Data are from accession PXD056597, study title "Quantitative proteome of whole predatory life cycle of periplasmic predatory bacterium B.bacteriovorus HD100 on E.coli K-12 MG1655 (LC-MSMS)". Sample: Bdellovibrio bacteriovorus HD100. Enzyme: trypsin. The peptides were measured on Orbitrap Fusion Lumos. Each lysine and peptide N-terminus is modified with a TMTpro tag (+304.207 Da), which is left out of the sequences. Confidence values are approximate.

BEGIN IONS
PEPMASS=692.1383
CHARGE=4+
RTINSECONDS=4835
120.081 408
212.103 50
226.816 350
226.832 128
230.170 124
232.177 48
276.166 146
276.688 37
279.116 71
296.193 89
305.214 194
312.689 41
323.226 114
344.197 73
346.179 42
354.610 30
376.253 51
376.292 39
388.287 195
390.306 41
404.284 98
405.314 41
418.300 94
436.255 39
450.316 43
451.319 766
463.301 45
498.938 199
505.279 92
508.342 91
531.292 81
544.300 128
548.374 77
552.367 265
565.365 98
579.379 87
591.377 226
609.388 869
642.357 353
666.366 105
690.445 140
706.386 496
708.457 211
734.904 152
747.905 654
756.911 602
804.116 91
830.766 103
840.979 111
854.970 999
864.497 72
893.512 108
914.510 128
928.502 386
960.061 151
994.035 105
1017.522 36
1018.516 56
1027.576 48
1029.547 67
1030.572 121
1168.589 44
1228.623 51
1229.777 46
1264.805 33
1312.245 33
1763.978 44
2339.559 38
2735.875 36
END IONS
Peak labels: y1 +K (451.319); y2 +T (552.367); y2++ (276.688); y3 +G (609.388); y4 +V (708.457); b1 +A (376.253); b6 (893.512); b7 +H (1030.572); b8++ +G (544.300); b10++ +PV (642.357); b11++ +Q (706.386); b12++ +T (756.911); b14++ +PV (854.970); b15++ +F (928.502); b16++ +M (994.035); b17++ +A (1029.547); y3-H2O (591.377); y3-H2O++ (296.193); y4-H2O (690.445); b12-H2O++ (747.905); FM internal (279.116); PVF internal (344.197); TLM internal (346.179); immonium F (120.081); intact tag (305.214)
Suggested sequence: ATLMTAHGPVQTPVFMAVGTK, near certain
Modified residues: only the fixed ones | Error: -0.9 ppm | Bonds covered: 14 of 20 | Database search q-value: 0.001 | Stretches of unproven order: T2-A6, P9-V10, P13-V14